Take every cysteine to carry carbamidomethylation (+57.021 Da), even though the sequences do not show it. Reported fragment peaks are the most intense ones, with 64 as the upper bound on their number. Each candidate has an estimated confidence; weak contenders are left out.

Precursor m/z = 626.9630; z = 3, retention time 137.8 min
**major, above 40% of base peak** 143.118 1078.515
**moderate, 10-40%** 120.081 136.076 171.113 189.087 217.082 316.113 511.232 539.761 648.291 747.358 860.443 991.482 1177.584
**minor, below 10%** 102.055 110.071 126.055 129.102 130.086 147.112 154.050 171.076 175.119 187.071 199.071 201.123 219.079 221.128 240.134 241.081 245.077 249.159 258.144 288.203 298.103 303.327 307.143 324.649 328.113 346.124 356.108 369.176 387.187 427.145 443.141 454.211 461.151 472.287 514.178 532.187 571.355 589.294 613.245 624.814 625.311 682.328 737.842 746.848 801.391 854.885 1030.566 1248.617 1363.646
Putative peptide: GISEEDAVSMIVHGFCK
Estimated probability: 0.99
Also possible: none in contention
Modified residues: only the fixed ones | Chemical formula: C80H127N21O27S2 | Theoretical neutral mass: 1877.8652 Da | Explained intensity: 83% | Bond coverage: 15 of 16 | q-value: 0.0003 | Observed mass: 1877.867 Da
Fragment annotation: Imm-E at 102.055, Imm-H at 110.071, Imm-F at 120.081, y1-H2O at 129.102, y1-NH3 at 130.086, a2 at 143.118, y1 at 147.112, b2 at 171.113, internal-DA at 187.071, internal-SE-CO at 189.087, internal-SE-H2O at 199.071, internal-IS at 201.123, internal-SE at 217.082, internal-SM at 219.079, b3-H2O at 240.134, internal-ED at 245.077, b3 at 258.144, internal-EDA-H2O at 298.103, y2 at 307.143, internal-EDA at 316.113, y5++ at 324.649, internal-SEE-H2O at 328.113, internal-SEE at 346.124, b4-H2O at 369.176, b4 at 387.187, y3 at 454.211, internal-SEED at 461.151, y4 at 511.232, y9++ at 539.761, y10++ at 589.294, b6-H2O at 613.245, y11++ at 624.814, y11++ M+1 at 625.311, y5 at 648.291, y12++ at 682.328, y13-H2O++ at 737.842, y13++ at 746.848, y6 at 747.358, y15++ at 854.885, y7 at 860.443, y8 at 991.482, y9 at 1078.515, y10 at 1177.584, y11 at 1248.617, y12 at 1363.646

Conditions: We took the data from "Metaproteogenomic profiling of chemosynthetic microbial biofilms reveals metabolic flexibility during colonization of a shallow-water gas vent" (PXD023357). Experimental condition: organism: microbial mat metagenome (Epsilon- and Gammaproteobacteria); material: filamentous microbial biofilm; setting: shallow-water marine gas vent, about 3 m depth; extract: total protein, Laemmli buffer and urea, in-gel trypsin digest; method: label-free nanoLC-MS/MS, C18, Q Exactive HF, data-dependent acquisition. Enzyme: trypsin.